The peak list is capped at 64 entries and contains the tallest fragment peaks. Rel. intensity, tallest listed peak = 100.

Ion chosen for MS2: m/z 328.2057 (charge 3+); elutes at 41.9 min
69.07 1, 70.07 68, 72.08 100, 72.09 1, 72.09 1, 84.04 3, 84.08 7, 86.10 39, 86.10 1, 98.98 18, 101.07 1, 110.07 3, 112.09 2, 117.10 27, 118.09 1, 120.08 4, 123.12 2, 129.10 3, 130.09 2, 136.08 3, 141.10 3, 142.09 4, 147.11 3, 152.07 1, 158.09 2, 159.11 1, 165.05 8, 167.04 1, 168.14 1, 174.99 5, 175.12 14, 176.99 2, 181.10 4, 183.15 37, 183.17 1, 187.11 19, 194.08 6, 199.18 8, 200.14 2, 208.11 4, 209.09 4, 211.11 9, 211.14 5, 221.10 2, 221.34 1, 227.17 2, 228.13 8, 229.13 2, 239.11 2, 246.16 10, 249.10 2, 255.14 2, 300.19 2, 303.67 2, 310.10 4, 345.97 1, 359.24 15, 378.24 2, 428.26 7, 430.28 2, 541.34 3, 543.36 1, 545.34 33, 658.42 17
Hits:
* VQPIK(cm)LAR (75%)
* another sequence or form (25%)
Measured neutral mass: 981.595 Da
Matched peaks: 175.12 (y1), 246.16 (y2), 359.24 (y3), 545.34 (y4), 658.42 (y5), 378.24 (y6^2+), 228.13 (b2), 158.09 (y1-17), 229.13 (y2-17), 211.11 (b2-17), 200.14 (a2), 183.15 (internal-PI-28), 211.14 (internal-PI), 300.19 (internal-IK(cm)), 70.07 (immonium P), 72.08 (immonium V), 84.04 (immonium Q-17), 86.10 (immonium L/I), 101.07 (immonium Q), 112.09 (immonium R-17)

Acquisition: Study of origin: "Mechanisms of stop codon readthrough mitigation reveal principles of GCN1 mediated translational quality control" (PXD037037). Species listed for the study: Caenorhabditis elegans and Homo sapiens. Proteins were cut into peptides with trypsin. The instrument was Q Exactive HF, and the fragmentation method was HCD.